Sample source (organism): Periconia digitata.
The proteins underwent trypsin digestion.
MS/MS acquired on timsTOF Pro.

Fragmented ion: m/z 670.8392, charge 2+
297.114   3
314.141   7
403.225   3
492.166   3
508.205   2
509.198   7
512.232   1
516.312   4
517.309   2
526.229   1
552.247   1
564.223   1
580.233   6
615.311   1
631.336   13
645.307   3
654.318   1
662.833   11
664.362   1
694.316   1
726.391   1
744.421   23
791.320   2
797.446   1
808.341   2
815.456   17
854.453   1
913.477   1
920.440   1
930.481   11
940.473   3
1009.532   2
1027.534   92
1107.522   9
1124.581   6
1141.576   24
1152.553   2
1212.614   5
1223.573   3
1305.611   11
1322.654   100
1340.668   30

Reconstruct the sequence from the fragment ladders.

The precursor at m/z 670.8392, charge 2+, has a neutral mass of 1339.664 Da.

From a start of water plus a proton (19.018), the y ions read from the C-terminal end:
y? 403.225: +384.207 = a gap (residues unknown)
y? 516.312: +113.087 = L/I
y? 631.336: +115.024 = D
y? 744.421: +113.085 = L/I
y? 815.456: +71.035 = A
y? 930.481: +115.025 = D
y? 1027.534: +97.053 = P
y? 1141.576: +114.042 = N
y? 1212.614: +71.038 = A
Between the last y ion and the whole peptide (MH+): 128.06 = Q

Putting the steps together: QANPDALDL[384.207 Da]. This is not a full sequence. Each L may be isoleucine.

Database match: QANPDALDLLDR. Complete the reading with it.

384.207 = LDR (calculated 384.212)
Total: 1339.673 Da calculated, 1339.664 Da from the precursor.

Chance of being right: 99%
Interpreted peaks: y3 403.225; y4 516.312; y5 631.336; y6 744.421; y7 815.456; y8 930.481; y9 1027.534; y10 1141.576; y11 1212.614; b3 314.141; y7-H2O 797.446; y9-H2O 1009.532; b3-NH3 297.114; b5-NH3 509.198; b6-NH3 580.233; b8-NH3 808.341; b9-H2O 920.440; p 1340.668; int(PDALD) 512.232